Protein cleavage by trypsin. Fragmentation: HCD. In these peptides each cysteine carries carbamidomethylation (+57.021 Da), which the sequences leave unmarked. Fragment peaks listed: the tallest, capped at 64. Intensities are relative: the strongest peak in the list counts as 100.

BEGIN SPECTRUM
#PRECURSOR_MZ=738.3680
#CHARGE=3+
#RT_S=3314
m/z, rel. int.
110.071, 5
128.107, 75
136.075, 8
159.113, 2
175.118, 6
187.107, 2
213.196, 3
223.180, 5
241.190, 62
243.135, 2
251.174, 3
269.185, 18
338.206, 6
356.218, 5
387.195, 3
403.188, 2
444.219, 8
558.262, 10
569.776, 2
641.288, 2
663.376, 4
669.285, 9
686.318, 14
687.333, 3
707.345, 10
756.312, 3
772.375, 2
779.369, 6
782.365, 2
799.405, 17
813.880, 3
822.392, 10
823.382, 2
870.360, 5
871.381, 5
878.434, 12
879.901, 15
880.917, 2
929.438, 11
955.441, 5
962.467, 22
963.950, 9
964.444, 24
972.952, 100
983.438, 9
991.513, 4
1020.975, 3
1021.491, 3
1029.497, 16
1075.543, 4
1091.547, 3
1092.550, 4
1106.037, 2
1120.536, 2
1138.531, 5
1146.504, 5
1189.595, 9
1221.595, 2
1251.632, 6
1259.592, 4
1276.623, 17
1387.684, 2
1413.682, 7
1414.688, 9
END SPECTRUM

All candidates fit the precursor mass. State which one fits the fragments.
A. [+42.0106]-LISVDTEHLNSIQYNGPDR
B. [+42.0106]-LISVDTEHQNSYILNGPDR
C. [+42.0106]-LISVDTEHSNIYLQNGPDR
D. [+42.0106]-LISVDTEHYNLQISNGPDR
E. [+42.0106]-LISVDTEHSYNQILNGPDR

[+42.0106]-LISVDTEHSNIYLQNGPDR, option C. b and y ions matched in the spectrum: 16 for A, 15 for B, 23 for C, 15 for D and 16 for E.

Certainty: confident, 99%
Annotated peaks:
H immonium	110.07
a1	128.11
Y immonium	136.08
internal-SV-28	159.11
y1	175.12
internal-SV	187.11
a2	241.19
b2-18	251.17
b2	269.19
b3-18	338.21
b3	356.22
y3	387.20
y4	444.22
y5	558.26
b10^2	569.78
y6-17	669.29
y6	686.32
y12^2	707.35
y7	799.41
y14-17^2	813.88
y14^2	822.39
y15-17^2	871.38
y15^2	879.90
y16^2	929.44
y8	962.47
y17-18^2	963.95
y17-17^2	964.44
y17^2	972.95
y18-17^2	1020.98
y18^2	1029.50
y9	1075.54
b10-18	1120.54
b10	1138.53
y10	1189.60
b11	1251.63
y11-17	1259.59
y11	1276.62
y12	1413.68
b12	1414.69